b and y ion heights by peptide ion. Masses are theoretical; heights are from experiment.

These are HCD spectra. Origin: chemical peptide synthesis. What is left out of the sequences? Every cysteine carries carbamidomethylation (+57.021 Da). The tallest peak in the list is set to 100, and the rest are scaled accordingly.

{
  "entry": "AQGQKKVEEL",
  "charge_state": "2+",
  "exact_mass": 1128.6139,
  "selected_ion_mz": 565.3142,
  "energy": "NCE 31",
  "ions": [[132.102, 27, "y(1)"], [200.103, 100, "b(2)"], [257.124, 18, "b(3)"], [261.145, 18, "y(2)"], [385.183, 9, "b(4)"], [435.246, 27, "b(8)^2"], [465.766, 55, "y(8)^2"], [499.767, 73, "b(9)^2"], [529.796, 36, "y(9)^2"], [617.350, 18, "y(5)"], [641.373, 18, "b(6)"], [740.441, 27, "b(7)"], [745.445, 18, "y(6)"], [869.484, 36, "b(8)"], [930.525, 91, "y(8)"]]
}

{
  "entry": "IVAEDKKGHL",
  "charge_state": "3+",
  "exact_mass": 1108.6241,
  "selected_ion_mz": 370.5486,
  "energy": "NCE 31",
  "ions": [[132.102, 6, "y(1)"], [213.160, 13, "b(2)"], [269.161, 8, "y(2)"], [291.690, 13, "y(5)^2"], [326.182, 12, "y(3)"], [349.203, 20, "y(6)^2"], [413.725, 13, "y(7)^2"], [449.243, 100, "y(8)^2"], [454.277, 18, "y(4)"], [498.777, 45, "y(9)^2"], [582.372, 19, "y(5)"], [697.399, 28, "y(6)"], [826.442, 19, "y(7)"], [897.479, 12, "y(8)"]]
}

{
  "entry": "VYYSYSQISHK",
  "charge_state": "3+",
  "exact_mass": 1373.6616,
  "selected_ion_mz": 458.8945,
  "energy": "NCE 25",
  "ions": [[147.113, 4, "y(1)"], [263.139, 19, "b(2)"], [284.172, 5, "y(2)"], [350.193, 3, "y(6)^2"], [371.204, 13, "y(3)"], [426.202, 2, "b(3)"], [431.725, 15, "y(7)^2"], [475.241, 25, "y(8)^2"], [484.288, 10, "y(4)"], [513.234, 2, "b(4)"], [556.772, 100, "y(9)^2"], [612.346, 6, "y(5)"], [638.304, 38, "y(10)^2"], [699.378, 24, "y(6)"], [862.442, 22, "y(7)"], [949.474, 31, "y(8)"], [1112.537, 2, "y(9)"]]
}

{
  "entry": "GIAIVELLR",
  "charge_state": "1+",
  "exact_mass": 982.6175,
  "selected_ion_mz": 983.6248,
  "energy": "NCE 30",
  "ions": [[175.119, 100, "y(1)"], [242.150, 34, "b(3)"], [355.234, 44, "b(4)"], [401.287, 43, "y(3)"], [454.302, 21, "b(5)"], [530.330, 7, "y(4)"], [583.345, 64, "b(6)"], [629.398, 14, "y(5)"], [696.429, 43, "b(7)"], [809.513, 13, "b(8)"]]
}

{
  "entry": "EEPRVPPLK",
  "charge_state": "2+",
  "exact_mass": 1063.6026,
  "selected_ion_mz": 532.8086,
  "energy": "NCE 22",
  "ions": [[147.113, 24, "y(1)"], [259.092, 11, "b(2)"], [354.687, 9, "b(6)^2"], [357.250, 3, "y(3)"], [403.214, 8, "b(7)^2"], [403.766, 100, "y(7)^2"], [454.302, 13, "y(4)"], [459.756, 3, "b(8)^2"], [468.287, 26, "y(8)^2"], [512.246, 2, "b(4)"], [553.371, 2, "y(5)"], [611.315, 14, "b(5)"], [708.367, 2, "b(6)"], [805.420, 2, "b(7)"], [806.525, 17, "y(7)"], [918.504, 33, "b(8)"]]
}

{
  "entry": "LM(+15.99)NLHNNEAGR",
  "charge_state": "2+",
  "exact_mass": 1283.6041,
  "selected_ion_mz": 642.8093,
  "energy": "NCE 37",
  "ions": [[175.119, 16, "y(1)"], [232.140, 5, "y(2)"], [261.127, 31, "b(2)"], [303.178, 20, "y(3)"], [375.170, 29, "b(3)"], [399.186, 38, "y(7)^2"], [432.220, 11, "y(4)"], [455.728, 9, "y(8)^2"], [488.254, 4, "b(4)"], [512.750, 15, "y(9)^2"], [546.263, 23, "y(5)"], [586.267, 7, "y(10)^2"], [660.306, 74, "y(6)"], [797.365, 100, "y(7)"], [910.449, 25, "y(8)"], [1024.492, 40, "y(9)"]]
}

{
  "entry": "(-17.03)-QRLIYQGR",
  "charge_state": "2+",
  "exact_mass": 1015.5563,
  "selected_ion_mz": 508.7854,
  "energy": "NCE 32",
  "ions": [[175.119, 31, "y(1)"], [232.140, 23, "y(2)"], [262.135, 1, "y(4)^2"], [268.140, 86, "b(2)"], [318.677, 3, "y(5)^2"], [329.190, 1, "b(5)^2"], [360.199, 32, "y(3)"], [375.219, 2, "y(6)^2"], [381.224, 9, "b(3)"], [393.219, 1, "b(6)^2"], [494.309, 30, "b(4)"], [523.262, 100, "y(4)"], [636.346, 29, "y(5)"], [657.372, 21, "b(5)"], [749.430, 48, "y(6)"], [785.430, 14, "b(6)"], [842.452, 12, "b(7)"]]
}

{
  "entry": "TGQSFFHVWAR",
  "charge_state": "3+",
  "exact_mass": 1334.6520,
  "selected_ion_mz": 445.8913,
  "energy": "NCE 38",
  "ions": [[159.076, 25, "b(2)"], [175.119, 47, "y(1)"], [246.156, 21, "y(2)"], [287.135, 2, "b(3)"], [334.685, 48, "y(5)^2"], [408.219, 14, "y(6)^2"], [432.235, 79, "y(3)"], [481.753, 3, "y(7)^2"], [525.269, 4, "y(8)^2"], [531.304, 100, "y(4)"], [581.277, 3, "b(10)^2"], [668.363, 72, "y(5)"], [815.431, 40, "y(6)"], [962.500, 12, "y(7)"], [1049.532, 16, "y(8)"]]
}

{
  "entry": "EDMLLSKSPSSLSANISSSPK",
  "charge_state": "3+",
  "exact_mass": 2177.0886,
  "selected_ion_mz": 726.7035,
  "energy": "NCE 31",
  "ions": [[147.113, 11, "y(1)"], [244.166, 43, "y(2)"], [245.077, 72, "b(2)"], [331.198, 19, "y(3)"], [376.117, 52, "b(3)"], [418.230, 14, "y(4)"], [489.201, 18, "b(4)"], [502.275, 2, "y(10)^2"], [505.262, 63, "y(5)"], [544.768, 2, "b(10)^2"], [588.284, 3, "b(11)^2"], [602.285, 10, "b(5)"], [618.346, 24, "y(6)"], [637.833, 9, "y(13)^2"], [681.349, 4, "y(14)^2"], [689.317, 5, "b(6)"], [732.389, 49, "y(7)"], [745.396, 14, "y(15)^2"], [788.912, 22, "y(16)^2"], [803.426, 44, "y(8)"], [817.412, 3, "b(7)"], [837.424, 4, "b(16)^2"], [845.455, 17, "y(17)^2"], [890.458, 100, "y(9)"], [901.997, 6, "y(18)^2"], [904.444, 11, "b(8)"], [967.517, 5, "y(19)^2"], [1001.497, 2, "b(9)"], [1003.542, 13, "y(10)"], [1088.529, 3, "b(10)"], [1090.574, 11, "y(11)"], [1175.561, 5, "b(11)"], [1177.606, 8, "y(12)"], [1274.659, 31, "y(13)"], [1288.645, 2, "b(12)"], [1361.691, 14, "y(14)"]]
}

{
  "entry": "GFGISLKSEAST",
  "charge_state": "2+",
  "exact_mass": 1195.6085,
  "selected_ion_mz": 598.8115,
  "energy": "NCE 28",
  "ions": [[120.066, 47, "y(1)"], [205.097, 41, "b(2)"], [207.098, 41, "y(2)"], [262.119, 79, "b(3)"], [278.135, 2, "y(3)"], [375.203, 16, "b(4)"], [462.235, 7, "b(5)"], [494.209, 3, "y(5)"], [539.282, 4, "b(11)^2"], [575.319, 5, "b(6)"], [622.304, 21, "y(6)"], [735.388, 19, "y(7)"], [790.446, 4, "b(8)"], [822.420, 100, "y(8)"], [919.488, 11, "b(9)"], [935.504, 9, "y(9)"], [990.525, 33, "b(10)"], [992.526, 40, "y(10)"], [1077.557, 15, "b(11)"]]
}

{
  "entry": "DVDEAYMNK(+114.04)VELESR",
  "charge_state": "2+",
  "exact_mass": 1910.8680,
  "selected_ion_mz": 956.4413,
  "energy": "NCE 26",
  "ions": [[215.103, 14, "b(2)"], [262.151, 32, "y(2)"], [330.130, 24, "b(3)"], [391.194, 25, "y(3)"], [459.172, 35, "b(4)"], [504.278, 31, "y(4)"], [530.209, 59, "b(5)"], [633.320, 67, "y(5)"], [693.273, 39, "b(6)"], [727.359, 43, "y(11)^2"], [732.389, 46, "y(6)"], [824.313, 13, "b(7)"], [849.394, 40, "y(13)^2"], [1088.569, 87, "y(8)"], [1180.494, 14, "b(9)"], [1219.610, 95, "y(9)"], [1382.673, 100, "y(10)"]]
}

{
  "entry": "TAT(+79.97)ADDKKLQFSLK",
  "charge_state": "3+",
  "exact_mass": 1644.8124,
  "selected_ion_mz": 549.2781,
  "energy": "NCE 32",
  "ions": [[147.113, 80, "y(1)"], [173.092, 95, "b(2)"], [260.197, 24, "y(2)"], [347.229, 25, "y(3)"], [354.106, 16, "b(3)"], [432.271, 21, "y(7)^2"], [494.297, 37, "y(4)"], [496.319, 78, "y(8)^2"], [553.832, 40, "y(9)^2"], [611.346, 69, "y(10)^2"], [622.356, 48, "y(5)"], [646.864, 100, "y(11)^2"], [735.440, 84, "y(6)"], [863.535, 40, "y(7)"], [991.630, 12, "y(8)"], [1221.684, 9, "y(10)"]]
}